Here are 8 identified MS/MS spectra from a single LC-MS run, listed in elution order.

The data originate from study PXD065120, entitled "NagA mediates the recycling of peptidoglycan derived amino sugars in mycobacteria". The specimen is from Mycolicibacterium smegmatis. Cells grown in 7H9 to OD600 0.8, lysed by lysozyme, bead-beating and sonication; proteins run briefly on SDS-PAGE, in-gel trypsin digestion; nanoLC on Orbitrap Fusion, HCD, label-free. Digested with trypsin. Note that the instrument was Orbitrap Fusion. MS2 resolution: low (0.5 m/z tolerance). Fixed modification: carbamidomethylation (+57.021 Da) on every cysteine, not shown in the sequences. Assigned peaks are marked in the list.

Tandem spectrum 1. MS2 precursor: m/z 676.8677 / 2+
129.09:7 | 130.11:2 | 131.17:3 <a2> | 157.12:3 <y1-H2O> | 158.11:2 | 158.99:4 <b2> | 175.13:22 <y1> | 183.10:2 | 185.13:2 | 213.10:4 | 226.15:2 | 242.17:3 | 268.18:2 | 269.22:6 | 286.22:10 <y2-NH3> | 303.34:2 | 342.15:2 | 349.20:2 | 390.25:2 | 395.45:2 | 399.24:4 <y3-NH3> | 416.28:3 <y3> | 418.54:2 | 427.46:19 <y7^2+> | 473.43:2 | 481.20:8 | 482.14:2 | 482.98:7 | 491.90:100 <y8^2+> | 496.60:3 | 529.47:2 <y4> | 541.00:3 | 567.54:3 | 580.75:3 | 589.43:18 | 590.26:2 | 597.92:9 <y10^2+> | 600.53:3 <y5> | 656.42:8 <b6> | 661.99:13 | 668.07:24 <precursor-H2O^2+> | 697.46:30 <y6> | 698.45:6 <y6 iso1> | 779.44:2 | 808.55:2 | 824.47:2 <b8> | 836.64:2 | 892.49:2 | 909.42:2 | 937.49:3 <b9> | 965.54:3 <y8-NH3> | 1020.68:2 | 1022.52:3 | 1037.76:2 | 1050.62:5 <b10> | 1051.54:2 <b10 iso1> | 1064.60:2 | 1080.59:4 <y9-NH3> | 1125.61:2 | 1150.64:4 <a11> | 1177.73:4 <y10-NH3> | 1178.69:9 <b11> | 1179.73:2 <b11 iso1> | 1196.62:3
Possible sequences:
1. ASPDERPALLQR [99%]
Elemental formula: C57H97N19O19
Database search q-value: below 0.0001
From protein: Serine--tRNA ligase (serS, A0R638)
Position in protein: 62-73

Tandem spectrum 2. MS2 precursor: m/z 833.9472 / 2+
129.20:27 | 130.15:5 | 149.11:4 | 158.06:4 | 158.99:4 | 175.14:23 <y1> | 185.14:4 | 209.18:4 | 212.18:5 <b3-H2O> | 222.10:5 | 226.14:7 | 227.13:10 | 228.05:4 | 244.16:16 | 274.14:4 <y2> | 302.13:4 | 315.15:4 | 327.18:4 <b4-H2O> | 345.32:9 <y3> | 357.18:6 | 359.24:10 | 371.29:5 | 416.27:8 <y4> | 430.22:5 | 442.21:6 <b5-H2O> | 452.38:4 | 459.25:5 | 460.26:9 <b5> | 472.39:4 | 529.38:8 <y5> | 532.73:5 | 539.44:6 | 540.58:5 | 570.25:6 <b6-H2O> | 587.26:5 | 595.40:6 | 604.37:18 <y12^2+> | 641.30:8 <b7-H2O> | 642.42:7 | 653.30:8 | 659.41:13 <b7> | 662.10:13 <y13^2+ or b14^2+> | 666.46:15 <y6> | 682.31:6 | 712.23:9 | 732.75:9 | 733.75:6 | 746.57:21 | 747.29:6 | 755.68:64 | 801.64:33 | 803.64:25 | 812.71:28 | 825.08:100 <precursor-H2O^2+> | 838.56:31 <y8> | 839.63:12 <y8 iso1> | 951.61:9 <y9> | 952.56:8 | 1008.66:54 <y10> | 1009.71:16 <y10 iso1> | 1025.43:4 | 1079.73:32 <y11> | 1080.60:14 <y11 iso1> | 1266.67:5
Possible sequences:
1. GTADDKAGIATHLAAVR [99%]
Elemental formula: C70H119N23O24
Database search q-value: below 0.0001

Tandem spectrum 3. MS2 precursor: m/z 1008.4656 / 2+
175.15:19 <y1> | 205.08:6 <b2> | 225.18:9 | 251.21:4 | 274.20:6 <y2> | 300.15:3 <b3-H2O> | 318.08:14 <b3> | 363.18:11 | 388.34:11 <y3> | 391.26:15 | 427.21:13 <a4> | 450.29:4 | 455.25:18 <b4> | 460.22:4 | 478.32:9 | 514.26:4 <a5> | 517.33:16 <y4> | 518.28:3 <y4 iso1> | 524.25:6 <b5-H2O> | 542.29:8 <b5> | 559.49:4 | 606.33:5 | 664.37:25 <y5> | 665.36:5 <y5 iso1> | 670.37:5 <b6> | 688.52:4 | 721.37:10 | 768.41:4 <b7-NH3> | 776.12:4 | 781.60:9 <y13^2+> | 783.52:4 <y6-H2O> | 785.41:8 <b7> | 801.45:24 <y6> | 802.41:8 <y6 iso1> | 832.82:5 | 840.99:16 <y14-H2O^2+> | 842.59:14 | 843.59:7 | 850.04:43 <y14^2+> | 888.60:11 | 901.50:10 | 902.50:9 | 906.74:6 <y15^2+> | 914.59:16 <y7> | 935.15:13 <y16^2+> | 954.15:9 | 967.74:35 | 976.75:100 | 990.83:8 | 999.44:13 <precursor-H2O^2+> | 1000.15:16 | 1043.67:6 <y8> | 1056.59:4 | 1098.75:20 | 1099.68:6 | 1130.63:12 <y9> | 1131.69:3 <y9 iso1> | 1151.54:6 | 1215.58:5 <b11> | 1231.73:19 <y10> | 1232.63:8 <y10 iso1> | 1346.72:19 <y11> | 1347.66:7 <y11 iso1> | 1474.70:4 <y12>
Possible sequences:
1. M(ox)GLHSQDTSELHFENVR [99%]
Elemental formula: C84H130N26O30S
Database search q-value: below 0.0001
From protein: Acyl-[acyl-carrier-protein] dehydrogenase MbtN (MSMEI_5062, I7GDP0)
Position in protein: 203-219

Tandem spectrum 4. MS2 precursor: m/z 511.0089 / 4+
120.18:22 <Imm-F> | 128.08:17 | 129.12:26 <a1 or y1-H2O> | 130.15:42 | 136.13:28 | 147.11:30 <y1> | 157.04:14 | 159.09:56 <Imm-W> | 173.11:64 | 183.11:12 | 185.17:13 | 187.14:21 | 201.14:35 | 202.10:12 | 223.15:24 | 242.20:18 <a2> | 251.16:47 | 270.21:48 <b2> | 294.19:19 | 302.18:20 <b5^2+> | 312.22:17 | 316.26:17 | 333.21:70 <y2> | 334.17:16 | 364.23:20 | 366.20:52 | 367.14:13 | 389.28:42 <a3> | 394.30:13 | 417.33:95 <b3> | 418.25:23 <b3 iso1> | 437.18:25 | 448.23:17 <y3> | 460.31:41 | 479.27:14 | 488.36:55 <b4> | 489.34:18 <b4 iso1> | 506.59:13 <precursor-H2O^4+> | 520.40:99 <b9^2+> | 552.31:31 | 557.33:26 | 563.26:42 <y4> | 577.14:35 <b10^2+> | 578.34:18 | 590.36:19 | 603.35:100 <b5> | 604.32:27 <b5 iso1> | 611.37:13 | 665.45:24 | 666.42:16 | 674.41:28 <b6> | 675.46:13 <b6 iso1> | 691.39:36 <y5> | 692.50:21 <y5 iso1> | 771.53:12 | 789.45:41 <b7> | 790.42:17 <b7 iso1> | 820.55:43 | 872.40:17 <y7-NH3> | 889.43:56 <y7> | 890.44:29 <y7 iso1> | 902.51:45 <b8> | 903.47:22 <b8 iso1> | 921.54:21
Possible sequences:
1. RLFADADIHIPTQDDWK [99%]
Elemental formula: C92H137N25O28
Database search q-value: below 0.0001
From protein: Ribonucleoside-diphosphate reductase subunit alpha 1 (nrdE1, P0CG99)
Position in protein: 559-575

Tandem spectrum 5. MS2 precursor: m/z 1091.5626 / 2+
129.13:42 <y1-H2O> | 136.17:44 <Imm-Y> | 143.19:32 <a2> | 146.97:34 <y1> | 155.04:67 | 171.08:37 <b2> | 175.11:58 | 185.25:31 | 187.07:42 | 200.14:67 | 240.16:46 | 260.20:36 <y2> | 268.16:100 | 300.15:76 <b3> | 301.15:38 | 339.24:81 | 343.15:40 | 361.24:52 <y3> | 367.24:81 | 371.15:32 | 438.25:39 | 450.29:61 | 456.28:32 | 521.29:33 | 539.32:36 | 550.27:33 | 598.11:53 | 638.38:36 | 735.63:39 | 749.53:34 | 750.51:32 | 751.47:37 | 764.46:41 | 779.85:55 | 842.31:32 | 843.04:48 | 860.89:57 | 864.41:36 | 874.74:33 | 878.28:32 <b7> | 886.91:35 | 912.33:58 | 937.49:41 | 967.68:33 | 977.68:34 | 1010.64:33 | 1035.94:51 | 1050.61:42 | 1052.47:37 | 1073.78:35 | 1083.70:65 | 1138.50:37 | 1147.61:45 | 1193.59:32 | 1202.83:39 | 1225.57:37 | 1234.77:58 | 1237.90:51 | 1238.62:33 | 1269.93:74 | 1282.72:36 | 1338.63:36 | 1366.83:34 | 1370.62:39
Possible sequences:
1. IGEYYHDVLTQLGFNATLK [90%]
Elemental formula: C101H152N24O30
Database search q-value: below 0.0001
From protein: Extracellular solute-binding protein, family protein 5, putative (MSMEG_0643, A0QQ65)
Position in protein: 401-419

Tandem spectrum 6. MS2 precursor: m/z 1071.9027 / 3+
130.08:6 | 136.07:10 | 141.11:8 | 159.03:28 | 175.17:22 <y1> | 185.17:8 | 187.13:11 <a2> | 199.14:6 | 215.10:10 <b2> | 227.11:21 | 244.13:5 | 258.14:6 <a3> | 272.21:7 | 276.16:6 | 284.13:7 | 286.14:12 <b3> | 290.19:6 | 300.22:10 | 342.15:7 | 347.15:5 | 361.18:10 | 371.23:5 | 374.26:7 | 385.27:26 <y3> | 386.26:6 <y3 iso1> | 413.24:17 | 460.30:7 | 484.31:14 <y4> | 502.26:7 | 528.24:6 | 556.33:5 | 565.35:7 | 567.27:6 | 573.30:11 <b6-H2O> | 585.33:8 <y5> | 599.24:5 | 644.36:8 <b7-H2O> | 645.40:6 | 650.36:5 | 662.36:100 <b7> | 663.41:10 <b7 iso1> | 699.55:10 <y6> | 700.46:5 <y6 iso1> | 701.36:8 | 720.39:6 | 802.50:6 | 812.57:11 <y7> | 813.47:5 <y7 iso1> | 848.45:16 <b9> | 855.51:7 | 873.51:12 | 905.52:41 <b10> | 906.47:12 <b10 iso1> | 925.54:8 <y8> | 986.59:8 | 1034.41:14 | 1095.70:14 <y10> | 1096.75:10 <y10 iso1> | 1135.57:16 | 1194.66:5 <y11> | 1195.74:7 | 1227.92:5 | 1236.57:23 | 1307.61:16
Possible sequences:
1. DVAFGTAVSGRPADLAGAESM(ox)VGLLINTVPIR [90%]
Elemental formula: C140H233N39O45S
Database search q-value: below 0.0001
From protein: Linear gramicidin synthetase subunit D (mps2, Q3L891)
Position in protein: 1344-1375

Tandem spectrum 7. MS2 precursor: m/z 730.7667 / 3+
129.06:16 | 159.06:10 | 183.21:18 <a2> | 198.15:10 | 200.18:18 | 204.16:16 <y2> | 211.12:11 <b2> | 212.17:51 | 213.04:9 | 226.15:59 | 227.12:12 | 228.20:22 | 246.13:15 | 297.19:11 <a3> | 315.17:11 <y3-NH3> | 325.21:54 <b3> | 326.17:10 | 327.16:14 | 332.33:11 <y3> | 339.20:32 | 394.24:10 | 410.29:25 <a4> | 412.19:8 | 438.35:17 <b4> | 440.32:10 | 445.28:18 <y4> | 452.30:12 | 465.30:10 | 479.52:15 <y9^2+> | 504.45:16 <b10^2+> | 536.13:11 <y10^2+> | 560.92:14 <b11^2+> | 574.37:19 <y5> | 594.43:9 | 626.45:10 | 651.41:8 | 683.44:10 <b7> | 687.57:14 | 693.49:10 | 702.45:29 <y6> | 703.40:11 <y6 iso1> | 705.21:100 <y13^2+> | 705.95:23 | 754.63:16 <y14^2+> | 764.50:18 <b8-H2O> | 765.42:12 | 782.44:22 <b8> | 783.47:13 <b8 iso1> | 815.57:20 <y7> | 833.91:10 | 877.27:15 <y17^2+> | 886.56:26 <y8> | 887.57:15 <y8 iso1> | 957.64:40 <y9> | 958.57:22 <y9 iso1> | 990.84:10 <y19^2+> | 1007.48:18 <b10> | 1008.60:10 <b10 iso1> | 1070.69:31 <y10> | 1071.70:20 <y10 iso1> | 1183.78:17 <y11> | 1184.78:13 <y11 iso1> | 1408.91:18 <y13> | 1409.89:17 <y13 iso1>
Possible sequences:
1. LPNISASVPQLLAAIKELQGK [99%]
Elemental formula: C99H172N26O29
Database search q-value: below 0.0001
From protein: Isocitrate dehydrogenase [NADP] (MSMEG_1654, A0QSZ3)
Position in protein: 85-105

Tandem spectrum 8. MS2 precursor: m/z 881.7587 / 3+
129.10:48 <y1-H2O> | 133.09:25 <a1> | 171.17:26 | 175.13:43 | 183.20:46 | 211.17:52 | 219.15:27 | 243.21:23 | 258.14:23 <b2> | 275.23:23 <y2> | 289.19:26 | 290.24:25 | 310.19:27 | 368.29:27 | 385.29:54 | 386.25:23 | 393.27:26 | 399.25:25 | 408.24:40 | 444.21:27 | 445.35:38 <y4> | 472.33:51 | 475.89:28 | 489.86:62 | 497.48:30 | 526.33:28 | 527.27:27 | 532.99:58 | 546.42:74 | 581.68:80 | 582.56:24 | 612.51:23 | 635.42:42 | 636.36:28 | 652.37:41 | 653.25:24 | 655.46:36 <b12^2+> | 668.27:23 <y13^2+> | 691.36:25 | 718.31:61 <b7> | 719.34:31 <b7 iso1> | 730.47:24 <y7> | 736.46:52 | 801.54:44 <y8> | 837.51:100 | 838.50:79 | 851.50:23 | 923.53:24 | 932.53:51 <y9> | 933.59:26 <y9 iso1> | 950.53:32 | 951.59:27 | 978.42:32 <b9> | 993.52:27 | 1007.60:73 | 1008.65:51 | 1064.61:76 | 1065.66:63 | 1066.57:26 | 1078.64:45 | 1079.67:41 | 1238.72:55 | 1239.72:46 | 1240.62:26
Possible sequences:
1. CPDSSGNPYLAFAAM(ox)LMAGIDGIKK [85%]
2. CPDSSGNPYLAFAAMLM(ox)AGIDGIKK [5%]
These differ only in where the modification sits.
Elemental formula: C115H183N29O36S3
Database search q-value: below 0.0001
From protein: Glutamine synthetase (glnA, A0R079)
Position in protein: 369-393